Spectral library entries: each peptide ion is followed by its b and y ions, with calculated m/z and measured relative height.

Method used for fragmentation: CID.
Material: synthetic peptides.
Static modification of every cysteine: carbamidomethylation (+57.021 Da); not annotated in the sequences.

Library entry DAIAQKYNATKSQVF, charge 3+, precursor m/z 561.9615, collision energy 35
MZ=166.0863 | h=73 | annotation=y_1
MZ=187.0713 | h=83 | annotation=b_2
MZ=265.1547 | h=28 | annotation=y_2
MZ=300.1554 | h=198 | annotation=b_3
MZ=314.1767 | h=9 | annotation=b_6²⁺
MZ=355.1976 | h=21 | annotation=y_6²⁺
MZ=371.1925 | h=70 | annotation=b_4
MZ=393.2133 | h=15 | annotation=y_3
MZ=395.7083 | h=14 | annotation=b_7²⁺
MZ=447.7376 | h=29 | annotation=y_8²⁺
MZ=452.7298 | h=45 | annotation=b_8²⁺
MZ=480.2453 | h=151 | annotation=y_4
MZ=488.2484 | h=109 | annotation=b_9²⁺
MZ=499.2511 | h=58 | annotation=b_5
MZ=529.2693 | h=118 | annotation=y_9²⁺
MZ=538.7722 | h=67 | annotation=b_10²⁺
MZ=593.3168 | h=135 | annotation=y_10²⁺
MZ=602.8196 | h=21 | annotation=b_11²⁺
MZ=608.3402 | h=54 | annotation=y_5
MZ=627.3461 | h=36 | annotation=b_6
MZ=646.3357 | h=24 | annotation=b_12²⁺
MZ=657.3461 | h=343 | annotation=y_11²⁺
MZ=692.8646 | h=999 | annotation=y_12²⁺
MZ=709.3879 | h=136 | annotation=y_6
MZ=710.3650 | h=211 | annotation=b_13²⁺
MZ=749.4066 | h=573 | annotation=y_13²⁺
MZ=759.8992 | h=745 | annotation=b_14²⁺
MZ=780.4250 | h=53 | annotation=y_7
MZ=784.9252 | h=19 | annotation=y_14²⁺
MZ=790.4094 | h=62 | annotation=b_7
MZ=894.4680 | h=26 | annotation=y_8
MZ=904.4523 | h=14 | annotation=b_8
MZ=975.4894 | h=21 | annotation=b_9
MZ=1057.5312 | h=2 | annotation=y_9
MZ=1076.5371 | h=16 | annotation=b_10
MZ=1185.6262 | h=1 | annotation=y_10
MZ=1291.6641 | h=1 | annotation=b_12

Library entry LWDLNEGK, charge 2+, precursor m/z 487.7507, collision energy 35
MZ=147.1128 | h=2 | annotation=y_1
MZ=204.1343 | h=20 | annotation=y_2
MZ=280.6556 | h=1 | annotation=y_5²⁺
MZ=300.1707 | h=322 | annotation=b_2
MZ=333.1768 | h=8 | annotation=y_3
MZ=338.1690 | h=3 | annotation=y_6²⁺
MZ=415.1976 | h=77 | annotation=b_3
MZ=431.2087 | h=28 | annotation=y_7²⁺
MZ=447.2198 | h=49 | annotation=y_4
MZ=528.2817 | h=13 | annotation=b_4
MZ=560.3038 | h=92 | annotation=y_5
MZ=642.3246 | h=5 | annotation=b_5
MZ=675.3308 | h=999 | annotation=y_6
MZ=771.3672 | h=20 | annotation=b_6
MZ=828.3887 | h=3 | annotation=b_7
MZ=861.4101 | h=98 | annotation=y_7

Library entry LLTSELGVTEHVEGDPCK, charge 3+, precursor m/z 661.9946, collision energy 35
MZ=227.1754 | h=44 | annotation=b_2
MZ=260.1152 | h=3 | annotation=y_4²⁺
MZ=307.1435 | h=7 | annotation=y_2
MZ=328.2231 | h=19 | annotation=b_3
MZ=353.1472 | h=1 | annotation=y_6²⁺
MZ=402.6815 | h=4 | annotation=y_7²⁺
MZ=404.1962 | h=188 | annotation=y_3
MZ=415.2551 | h=7 | annotation=b_4
MZ=471.2109 | h=19 | annotation=y_8²⁺
MZ=519.2231 | h=20 | annotation=y_4
MZ=535.7322 | h=20 | annotation=y_9²⁺
MZ=544.2977 | h=29 | annotation=b_5
MZ=576.2446 | h=42 | annotation=y_5
MZ=586.2560 | h=137 | annotation=y_10²⁺
MZ=635.7902 | h=51 | annotation=y_11²⁺
MZ=640.3483 | h=58 | annotation=b_12²⁺
MZ=657.3818 | h=1 | annotation=b_6
MZ=664.3010 | h=14 | annotation=y_12²⁺
MZ=704.8696 | h=40 | annotation=b_13²⁺
MZ=705.2872 | h=40 | annotation=y_6
MZ=714.4033 | h=8 | annotation=b_7
MZ=720.8430 | h=199 | annotation=y_13²⁺
MZ=733.3803 | h=7 | annotation=b_14²⁺
MZ=785.3643 | h=80 | annotation=y_14²⁺
MZ=790.8937 | h=78 | annotation=b_15²⁺
MZ=804.3557 | h=22 | annotation=y_7
MZ=813.4716 | h=18 | annotation=b_8
MZ=828.8803 | h=154 | annotation=y_15²⁺
MZ=839.4202 | h=11 | annotation=b_16²⁺
MZ=879.4042 | h=999 | annotation=y_16²⁺
MZ=914.5193 | h=3 | annotation=b_9
MZ=919.4355 | h=46 | annotation=b_17²⁺
MZ=935.9462 | h=24 | annotation=y_17²⁺
MZ=941.4146 | h=16 | annotation=y_8
MZ=1043.5619 | h=2 | annotation=b_10
MZ=1070.4572 | h=1 | annotation=y_9
MZ=1171.5048 | h=3 | annotation=y_10
MZ=1279.6892 | h=1 | annotation=b_12